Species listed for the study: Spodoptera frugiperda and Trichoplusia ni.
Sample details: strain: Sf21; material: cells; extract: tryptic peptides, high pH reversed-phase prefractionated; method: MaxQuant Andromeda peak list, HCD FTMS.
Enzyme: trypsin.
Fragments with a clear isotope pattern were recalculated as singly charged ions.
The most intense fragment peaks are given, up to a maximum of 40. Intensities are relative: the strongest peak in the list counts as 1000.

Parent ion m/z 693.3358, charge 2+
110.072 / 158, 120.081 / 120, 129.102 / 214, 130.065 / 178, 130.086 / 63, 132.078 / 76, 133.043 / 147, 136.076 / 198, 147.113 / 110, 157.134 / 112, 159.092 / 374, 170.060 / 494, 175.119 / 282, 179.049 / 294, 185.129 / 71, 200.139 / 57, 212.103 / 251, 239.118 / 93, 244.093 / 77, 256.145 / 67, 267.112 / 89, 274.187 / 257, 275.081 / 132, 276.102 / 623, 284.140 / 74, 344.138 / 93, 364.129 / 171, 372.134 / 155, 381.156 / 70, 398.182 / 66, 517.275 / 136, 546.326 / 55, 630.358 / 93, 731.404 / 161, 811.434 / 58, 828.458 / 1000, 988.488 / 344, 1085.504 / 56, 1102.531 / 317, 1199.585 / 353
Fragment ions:
- y7, 828.458
- immonium W, 159.092
- y10, 1199.585
- y8, 988.488
- y9, 1102.531
- y1, 175.119
- y2, 274.187
- int PN, 212.103
- y6, 731.404
- int PNC(+57.02), 372.134
- immonium C(cam), 133.043
- y4, 517.275
- int NC(+57.02), 275.081
- y5, 630.358
- int NE, 244.093
- b2, 284.140
- b3-NH3, 381.156
- a2, 256.145
- b3, 398.182
- y7-NH3, 811.434
- y9-NH3, 1085.504
Top candidate: WPNC(+57.02)PTLNEVR
Confidence: very strong
PTMs: carbamidomethylation on C4
Monoisotopic mass: 1384.6558 Da
Precursor mass error: +0.9 ppm
Explained intensity: 58%
Cleavages seen: 9 of 10
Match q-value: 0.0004